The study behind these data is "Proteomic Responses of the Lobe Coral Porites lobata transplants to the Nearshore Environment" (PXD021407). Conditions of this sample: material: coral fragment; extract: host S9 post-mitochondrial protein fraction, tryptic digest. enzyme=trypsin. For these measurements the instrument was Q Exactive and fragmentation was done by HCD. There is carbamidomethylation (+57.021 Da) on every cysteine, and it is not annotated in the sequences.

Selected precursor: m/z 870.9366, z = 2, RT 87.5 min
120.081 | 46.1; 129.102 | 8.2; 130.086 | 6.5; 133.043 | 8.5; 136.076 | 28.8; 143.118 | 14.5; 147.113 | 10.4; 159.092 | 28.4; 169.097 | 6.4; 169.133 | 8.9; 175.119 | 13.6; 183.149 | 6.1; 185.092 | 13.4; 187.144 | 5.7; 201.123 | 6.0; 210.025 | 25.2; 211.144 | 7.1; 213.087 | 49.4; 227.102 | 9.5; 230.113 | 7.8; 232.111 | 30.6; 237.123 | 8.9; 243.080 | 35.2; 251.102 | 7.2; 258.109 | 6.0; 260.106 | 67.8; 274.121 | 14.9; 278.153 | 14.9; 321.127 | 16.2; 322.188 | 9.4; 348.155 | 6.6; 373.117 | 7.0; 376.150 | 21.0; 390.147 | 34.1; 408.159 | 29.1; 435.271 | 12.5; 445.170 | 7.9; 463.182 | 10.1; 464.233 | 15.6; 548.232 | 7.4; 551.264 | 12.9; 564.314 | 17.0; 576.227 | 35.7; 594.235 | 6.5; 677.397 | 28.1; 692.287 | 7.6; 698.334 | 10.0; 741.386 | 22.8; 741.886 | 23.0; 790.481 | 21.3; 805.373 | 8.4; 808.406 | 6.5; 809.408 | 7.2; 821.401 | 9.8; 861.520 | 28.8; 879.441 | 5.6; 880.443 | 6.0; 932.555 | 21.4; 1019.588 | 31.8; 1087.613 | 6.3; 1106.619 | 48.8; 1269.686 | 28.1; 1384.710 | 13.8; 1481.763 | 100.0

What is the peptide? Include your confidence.
* VCPDYSSAAILELFR (firm)

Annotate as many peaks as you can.
120.081 immonium F, 133.043 immonium C(cam), 136.076 immonium Y, 175.119 y1, 185.092 internal PD-CO, 213.087 internal PD, 230.113 internal SAA, 232.111 a2, 251.102 internal YS, 260.106 b2, 322.188 y2, 373.117 internal CPD, 376.150 internal PDY, 435.271 y3, 463.182 internal PDYS, 564.314 y4, 677.397 y5, 741.386 y13²⁺, 741.886 y13²⁺+i, 790.481 y6, 821.401 y14²⁺, 861.520 y7, 932.555 y8, 1019.588 y9, 1106.619 y10, 1269.686 y11, 1384.710 y12, 1481.763 y13

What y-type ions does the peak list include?
y1, y2, y3, y4, y5, y6, y7, y8, y9, y10, y11, y12, y13 and y14.